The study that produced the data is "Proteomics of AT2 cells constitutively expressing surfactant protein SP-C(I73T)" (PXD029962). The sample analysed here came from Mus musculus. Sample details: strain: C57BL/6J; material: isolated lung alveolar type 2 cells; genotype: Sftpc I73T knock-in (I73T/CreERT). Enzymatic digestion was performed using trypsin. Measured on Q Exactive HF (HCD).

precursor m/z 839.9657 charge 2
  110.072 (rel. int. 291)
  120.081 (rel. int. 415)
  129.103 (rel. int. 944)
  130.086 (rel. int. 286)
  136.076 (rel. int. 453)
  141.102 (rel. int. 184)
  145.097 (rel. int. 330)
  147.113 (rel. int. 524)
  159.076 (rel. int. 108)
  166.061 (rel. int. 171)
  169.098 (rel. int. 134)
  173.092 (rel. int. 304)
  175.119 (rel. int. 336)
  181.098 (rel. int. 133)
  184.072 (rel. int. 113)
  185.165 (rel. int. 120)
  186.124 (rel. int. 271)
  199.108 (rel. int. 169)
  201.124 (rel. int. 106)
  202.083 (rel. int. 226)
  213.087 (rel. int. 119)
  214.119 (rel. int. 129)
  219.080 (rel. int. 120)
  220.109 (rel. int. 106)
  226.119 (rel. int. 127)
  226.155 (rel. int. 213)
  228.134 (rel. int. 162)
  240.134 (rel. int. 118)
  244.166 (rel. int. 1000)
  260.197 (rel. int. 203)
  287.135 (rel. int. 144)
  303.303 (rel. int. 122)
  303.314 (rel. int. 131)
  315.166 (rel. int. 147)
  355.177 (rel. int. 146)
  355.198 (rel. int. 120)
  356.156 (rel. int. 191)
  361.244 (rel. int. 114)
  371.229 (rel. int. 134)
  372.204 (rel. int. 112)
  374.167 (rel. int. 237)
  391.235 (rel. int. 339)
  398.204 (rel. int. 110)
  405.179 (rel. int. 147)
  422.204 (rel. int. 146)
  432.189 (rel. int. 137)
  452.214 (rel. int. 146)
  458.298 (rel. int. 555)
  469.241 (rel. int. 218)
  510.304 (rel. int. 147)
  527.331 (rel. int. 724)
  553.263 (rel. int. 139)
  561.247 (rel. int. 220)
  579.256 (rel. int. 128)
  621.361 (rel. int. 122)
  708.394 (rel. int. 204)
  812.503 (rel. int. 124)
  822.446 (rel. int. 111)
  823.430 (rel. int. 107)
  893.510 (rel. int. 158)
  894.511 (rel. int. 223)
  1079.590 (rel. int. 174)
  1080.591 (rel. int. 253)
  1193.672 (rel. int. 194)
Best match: TANSLLWK[+57.0215]SYPTLK
Assignment confidence: 90%
Monoisotopic mass: 1677.9090 Da; Precursor error: +4.7 ppm; Matched intensity: 37%; Bonds covered: 11 of 13; Order taken from the database: T1-A2
Peak annotations: {"129.103": "y1-H2O", "130.086": "y1-NH3", "136.076": "immonium Y", "145.097": "a2", "147.113": "y1", "173.092": "b2", "260.197": "y2", "287.135": "b3", "315.166": "NSL internal", "356.156": "b4-H2O", "361.244": "y3", "374.167": "b4", "458.298": "y4", "469.241": "b5-H2O", "621.361": "y5", "708.394": "y6", "893.510": "y7", "1079.590": "y8"}